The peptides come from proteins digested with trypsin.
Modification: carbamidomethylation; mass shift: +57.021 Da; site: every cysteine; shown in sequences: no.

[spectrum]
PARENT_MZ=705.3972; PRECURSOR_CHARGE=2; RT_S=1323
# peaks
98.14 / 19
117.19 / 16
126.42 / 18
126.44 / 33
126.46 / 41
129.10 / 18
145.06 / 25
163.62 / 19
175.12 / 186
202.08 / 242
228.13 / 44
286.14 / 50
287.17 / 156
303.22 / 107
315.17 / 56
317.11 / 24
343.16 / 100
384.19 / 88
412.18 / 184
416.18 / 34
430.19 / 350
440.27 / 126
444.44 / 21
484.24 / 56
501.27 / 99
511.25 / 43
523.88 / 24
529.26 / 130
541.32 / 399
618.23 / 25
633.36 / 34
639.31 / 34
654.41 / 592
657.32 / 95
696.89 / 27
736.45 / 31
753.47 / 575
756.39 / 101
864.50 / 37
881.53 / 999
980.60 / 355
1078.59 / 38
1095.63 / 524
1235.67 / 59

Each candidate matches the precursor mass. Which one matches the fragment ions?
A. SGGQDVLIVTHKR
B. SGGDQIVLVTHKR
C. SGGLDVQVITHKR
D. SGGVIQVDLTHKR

The answer is C.

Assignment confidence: 99%
Peak assignments: 145.06 [b2], 175.12 [y1], 202.08 [b3], 228.13 [int(VQ)], 286.14 [int(GLD)], 287.17 [a4], 303.22 [y2], 315.17 [b4], 343.16 [int(DVQ)], 412.18 [b5-18], 430.19 [b5], 440.27 [y3], 501.27 [a6], 511.25 [b6-18], 529.26 [b6], 541.32 [y4], 633.36 [y11(2+)], 639.31 [b7-18], 654.41 [y5], 657.32 [b7], 696.89 [p-17(2+)], 736.45 [y6-17], 753.47 [y6], 756.39 [b8], 864.50 [y7-17], 881.53 [y7], 980.60 [y8], 1078.59 [y9-17], 1095.63 [y9], 1235.67 [b12]